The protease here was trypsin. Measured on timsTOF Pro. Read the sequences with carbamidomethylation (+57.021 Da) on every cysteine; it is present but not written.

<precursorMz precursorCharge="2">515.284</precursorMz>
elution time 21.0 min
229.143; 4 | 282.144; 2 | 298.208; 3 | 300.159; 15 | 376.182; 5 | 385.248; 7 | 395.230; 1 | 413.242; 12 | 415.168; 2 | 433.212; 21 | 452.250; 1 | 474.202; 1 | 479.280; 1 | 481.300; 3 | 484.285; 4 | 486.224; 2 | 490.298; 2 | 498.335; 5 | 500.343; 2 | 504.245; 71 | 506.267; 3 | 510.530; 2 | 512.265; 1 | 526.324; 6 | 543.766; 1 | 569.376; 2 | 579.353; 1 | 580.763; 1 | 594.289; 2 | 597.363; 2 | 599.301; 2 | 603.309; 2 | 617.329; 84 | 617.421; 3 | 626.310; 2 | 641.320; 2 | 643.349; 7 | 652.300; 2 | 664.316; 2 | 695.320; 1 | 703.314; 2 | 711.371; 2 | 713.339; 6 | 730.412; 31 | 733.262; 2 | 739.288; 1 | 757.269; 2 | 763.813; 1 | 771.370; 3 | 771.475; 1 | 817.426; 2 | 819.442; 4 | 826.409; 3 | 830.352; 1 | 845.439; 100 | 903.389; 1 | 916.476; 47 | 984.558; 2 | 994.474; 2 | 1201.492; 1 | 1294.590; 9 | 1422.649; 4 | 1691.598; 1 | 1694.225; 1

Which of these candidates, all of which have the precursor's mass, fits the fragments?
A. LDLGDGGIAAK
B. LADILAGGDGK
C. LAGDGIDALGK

B; LADILAGGDGK. b and y ions matched: 1 for A, 11 for B and 3 for C.

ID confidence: 0.99
Marked peaks:
282.144: b3-H2O
300.159: b3
376.182: y4
385.248: a4
395.230: b4-H2O
413.242: b4
433.212: y5
504.245: y6
526.324: b5
579.353: b6-H2O
597.363: b6
617.329: y7
730.412: y8
845.439: y9
916.476: y10